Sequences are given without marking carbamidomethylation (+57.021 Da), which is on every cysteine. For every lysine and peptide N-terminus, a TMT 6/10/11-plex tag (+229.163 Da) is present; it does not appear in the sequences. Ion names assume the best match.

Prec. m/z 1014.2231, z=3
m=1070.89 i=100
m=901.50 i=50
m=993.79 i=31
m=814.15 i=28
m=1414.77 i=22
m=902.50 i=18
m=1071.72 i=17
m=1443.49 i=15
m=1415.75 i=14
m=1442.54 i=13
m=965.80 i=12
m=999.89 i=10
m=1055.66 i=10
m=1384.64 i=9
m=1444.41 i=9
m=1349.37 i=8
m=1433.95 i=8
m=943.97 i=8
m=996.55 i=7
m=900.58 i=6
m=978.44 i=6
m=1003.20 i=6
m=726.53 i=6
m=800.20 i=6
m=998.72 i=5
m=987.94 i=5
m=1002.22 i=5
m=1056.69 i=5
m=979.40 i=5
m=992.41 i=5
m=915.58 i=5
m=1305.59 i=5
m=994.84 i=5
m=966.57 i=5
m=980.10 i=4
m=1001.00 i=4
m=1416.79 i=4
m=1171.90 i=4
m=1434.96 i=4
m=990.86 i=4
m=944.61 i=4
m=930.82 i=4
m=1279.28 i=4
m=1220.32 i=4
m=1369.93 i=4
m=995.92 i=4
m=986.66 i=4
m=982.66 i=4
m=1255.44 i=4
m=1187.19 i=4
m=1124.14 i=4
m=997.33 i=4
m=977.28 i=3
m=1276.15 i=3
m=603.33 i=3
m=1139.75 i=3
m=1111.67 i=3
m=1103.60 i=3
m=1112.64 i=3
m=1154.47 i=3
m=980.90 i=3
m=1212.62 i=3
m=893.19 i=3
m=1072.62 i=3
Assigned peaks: 603.33 -> y5 | 1055.66 -> y9 | 1414.77 -> y12 | 965.80 -> y15 2+ | 1070.89 -> y17 2+ | 1171.90 -> y19 2+ | 901.50 -> b7 | 1111.67 -> b9 | 1212.62 -> b10 | 814.15 -> b12 2+ | 993.79 -> b15 2+ | 1255.44 -> b20 2+ | 1384.64 -> b22 2+ | 1433.95 -> b23 2+ | 902.50 -> b7 isotope | 1056.69 -> y9 isotope | 1415.75 -> y12 isotope
Candidate sequences: {"DSGPLSDPITGKPYVPLLEAEEVR": "99%"}
Mods: only the fixed ones
Monoisotopic mass: 3039.6534 Da
Matched intensity: 56%
Bonds covered: 10 of 23
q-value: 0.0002
Taxon: Homo sapiens
Observed mass: 3039.647 Da

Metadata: The sample analysed here came from Homo sapiens. The proteins underwent trypsin digestion. Fragmentation: CID; instrument: Orbitrap Fusion Lumos. Fragment masses are of low resolution, good to about 0.5 m/z.